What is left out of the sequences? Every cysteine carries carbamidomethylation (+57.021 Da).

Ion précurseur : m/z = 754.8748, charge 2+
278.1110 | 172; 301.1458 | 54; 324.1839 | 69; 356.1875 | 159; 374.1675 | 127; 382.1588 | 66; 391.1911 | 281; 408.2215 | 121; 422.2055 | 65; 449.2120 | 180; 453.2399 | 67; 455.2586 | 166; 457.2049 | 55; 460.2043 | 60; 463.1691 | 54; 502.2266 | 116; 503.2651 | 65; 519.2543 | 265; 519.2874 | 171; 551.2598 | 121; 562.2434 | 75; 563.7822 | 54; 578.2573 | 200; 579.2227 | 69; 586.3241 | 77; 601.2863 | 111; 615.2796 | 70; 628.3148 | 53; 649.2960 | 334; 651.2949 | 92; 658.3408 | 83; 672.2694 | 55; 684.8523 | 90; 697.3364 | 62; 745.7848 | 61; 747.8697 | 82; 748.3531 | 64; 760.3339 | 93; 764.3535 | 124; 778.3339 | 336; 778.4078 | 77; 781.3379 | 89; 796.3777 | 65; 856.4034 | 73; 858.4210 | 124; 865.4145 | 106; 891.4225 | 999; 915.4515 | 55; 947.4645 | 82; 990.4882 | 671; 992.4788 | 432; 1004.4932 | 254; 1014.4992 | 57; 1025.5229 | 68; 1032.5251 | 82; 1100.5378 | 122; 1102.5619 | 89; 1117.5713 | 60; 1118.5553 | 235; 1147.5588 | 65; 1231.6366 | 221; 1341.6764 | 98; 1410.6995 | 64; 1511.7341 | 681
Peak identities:
b2	278.11
b3-NH3	374.17
b3	391.19
y4	449.21
internal NLQV	455.26
b4-NH3	502.23
b4	519.25
y10-NH3^2+	551.26
y5	578.26
b5-NH3	601.29
y6	649.30
y7-H2O	760.33
y7	778.33
y8	891.42
y9	990.49
b10-NH3	1100.54
b10	1117.57
y10	1118.56
y11	1231.64
Best candidate: YNLQVLEAEGNMK (99%)
Formula: C65H105N17O22S; Theoretical neutral mass: 1507.7341 Da; Precursor error: +0.6 ppm; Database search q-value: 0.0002; Species: Mus musculus

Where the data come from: This sample is of Mus musculus origin. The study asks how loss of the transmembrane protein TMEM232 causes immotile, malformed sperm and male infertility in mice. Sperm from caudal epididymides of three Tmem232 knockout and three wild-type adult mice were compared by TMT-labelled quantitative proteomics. Cleaved with trypsin. Instrument of acquisition: timsTOF Pro. Multiply charged fragments may be listed at their singly charged m/z, since the data were charge-deconvoluted.